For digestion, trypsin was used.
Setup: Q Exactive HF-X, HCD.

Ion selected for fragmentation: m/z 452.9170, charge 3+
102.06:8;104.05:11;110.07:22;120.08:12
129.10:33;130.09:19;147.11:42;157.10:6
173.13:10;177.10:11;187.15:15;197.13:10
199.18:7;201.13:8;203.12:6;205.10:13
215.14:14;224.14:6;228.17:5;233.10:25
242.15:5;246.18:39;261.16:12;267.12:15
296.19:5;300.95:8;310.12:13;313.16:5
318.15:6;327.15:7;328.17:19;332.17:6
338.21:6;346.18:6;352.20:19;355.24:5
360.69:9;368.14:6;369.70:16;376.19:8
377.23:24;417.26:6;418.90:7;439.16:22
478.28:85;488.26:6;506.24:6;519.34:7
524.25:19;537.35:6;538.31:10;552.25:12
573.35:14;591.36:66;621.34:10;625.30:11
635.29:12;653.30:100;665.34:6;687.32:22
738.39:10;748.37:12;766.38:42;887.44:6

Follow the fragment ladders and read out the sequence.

The precursor is at m/z 452.9170, its charge is 3+, and its neutral mass is 1355.729 Da.

y series, reading in from the C-terminus, initial value water plus a proton (19.018):
y1 147.11: +128.09 = K
y2 246.18: +99.07 = V
y3 377.23: +131.05 = M
y4 478.28: +101.05 = T
y5 591.36: +113.08 = L/I
Remainder from the last y ion to MH+: 765.38 = a gap, not read here

b ions in order from the N-terminus, measured from a proton (1.007):
b2 215.14: +214.13 = a gap (could be L/I + T, in either order)
b3 352.20: +137.06 = H
b5 524.25: +172.05 = a gap (could be D + G, in either order)
b6 653.30: +129.05 = E
b7 766.38: +113.08 = L/I

What the steps support is (214.13 Da)H(172.05 Da)ELLTMVK; they leave the rest open. Leu and Ile weigh the same, so both are written L.

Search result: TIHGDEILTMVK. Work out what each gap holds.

- TI: calculated 214.132, observed 214.13
- GD: calculated 172.048, observed 172.05
Total: 1355.712 Da calculated, 1355.729 Da from the precursor.

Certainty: 0.99
Annotation: {"653.30": "b6", "478.28": "y4", "591.36": "y5", "147.11": "y1", "766.38": "b7", "246.18": "y2", "129.10": "y1-H2O", "233.10": "int(TM)", "377.23": "y3", "110.07": "immonium H", "439.16": "int(HGDE)", "328.17": "int(LTM-H2O)", "130.09": "y1-NH3", "524.25": "b5", "352.20": "b3", "187.15": "a2", "573.35": "y5-H2O", "215.14": "b2", "310.12": "int(HGD)", "205.10": "int(TM-CO)", "748.37": "b7-H2O", "635.29": "b6-H2O", "625.30": "a6", "104.05": "immonium M", "197.13": "b2-H2O", "738.39": "a7", "102.06": "immonium E", "327.15": "b6^2+", "346.18": "int(LTM)", "318.15": "b6-H2O^2+", "332.17": "int(TMV)", "506.24": "b5-H2O", "228.17": "y2-H2O", "296.19": "y5^2+"}